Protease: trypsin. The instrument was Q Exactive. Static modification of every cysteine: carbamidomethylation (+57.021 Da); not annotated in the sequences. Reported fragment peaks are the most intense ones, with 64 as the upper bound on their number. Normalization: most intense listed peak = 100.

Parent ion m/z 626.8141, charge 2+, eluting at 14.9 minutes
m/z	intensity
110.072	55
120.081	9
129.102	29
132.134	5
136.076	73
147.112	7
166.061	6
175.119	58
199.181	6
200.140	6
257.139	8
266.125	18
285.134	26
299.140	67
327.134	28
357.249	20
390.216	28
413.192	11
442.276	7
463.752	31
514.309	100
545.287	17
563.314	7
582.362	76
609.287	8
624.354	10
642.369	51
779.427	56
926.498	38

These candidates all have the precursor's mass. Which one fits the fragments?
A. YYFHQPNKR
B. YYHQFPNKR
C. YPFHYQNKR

A, that is, YYFHQPNKR. b and y ions matched: 9 for A, 6 for B and 2 for C.

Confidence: high
Explained peaks:
mz,ion
514.309,y4
136.076,imm(Y)
299.140,a2
175.119,y1
779.427,y6
110.072,imm(H)
642.369,y5
926.498,y7
463.752,y7^2
390.216,y6^2
327.134,b2
285.134,internal FH
266.125,internal HQ
545.287,y8^2
413.192,internal FHQ
120.081,imm(F)
257.139,internal FH-28